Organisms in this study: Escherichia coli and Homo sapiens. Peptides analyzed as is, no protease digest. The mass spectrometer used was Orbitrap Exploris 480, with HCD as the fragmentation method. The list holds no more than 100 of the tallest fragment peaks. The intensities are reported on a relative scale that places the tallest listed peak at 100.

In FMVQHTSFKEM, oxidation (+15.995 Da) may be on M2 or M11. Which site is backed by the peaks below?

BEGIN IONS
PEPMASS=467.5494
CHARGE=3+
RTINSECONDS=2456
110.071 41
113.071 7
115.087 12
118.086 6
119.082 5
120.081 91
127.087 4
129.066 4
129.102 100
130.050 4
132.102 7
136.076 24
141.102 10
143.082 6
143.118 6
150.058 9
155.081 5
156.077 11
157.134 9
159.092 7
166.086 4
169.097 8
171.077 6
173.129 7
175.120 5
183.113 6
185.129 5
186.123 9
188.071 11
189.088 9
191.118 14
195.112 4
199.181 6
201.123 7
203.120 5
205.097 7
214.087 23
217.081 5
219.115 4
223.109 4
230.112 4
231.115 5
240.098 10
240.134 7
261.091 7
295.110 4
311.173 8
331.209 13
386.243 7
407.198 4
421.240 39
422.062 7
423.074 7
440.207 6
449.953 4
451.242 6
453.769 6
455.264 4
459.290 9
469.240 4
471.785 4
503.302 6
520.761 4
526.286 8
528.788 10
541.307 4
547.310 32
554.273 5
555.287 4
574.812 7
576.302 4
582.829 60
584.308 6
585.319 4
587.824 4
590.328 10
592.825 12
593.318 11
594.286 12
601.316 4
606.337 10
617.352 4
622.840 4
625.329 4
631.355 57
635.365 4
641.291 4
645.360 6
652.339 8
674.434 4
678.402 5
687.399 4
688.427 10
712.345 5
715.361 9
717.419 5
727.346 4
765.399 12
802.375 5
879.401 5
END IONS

Evidence: y1 at 150.058, y7 2+ at 440.207 and y7 at 879.401. Fits M2. Does not fit M11. M2 is the site: FM[Oxidation]VQHTSFKEM.

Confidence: almost certain, 98%
Peak labels: 120.081 immonium F; 110.071 immonium H; 150.058 y1; 261.091 y2-H2O; 440.207 y7 2+; 231.115 b2-CH4SO; 879.401 y7; 554.273 y4; 407.198 y3; 295.110 b2; 641.291 y5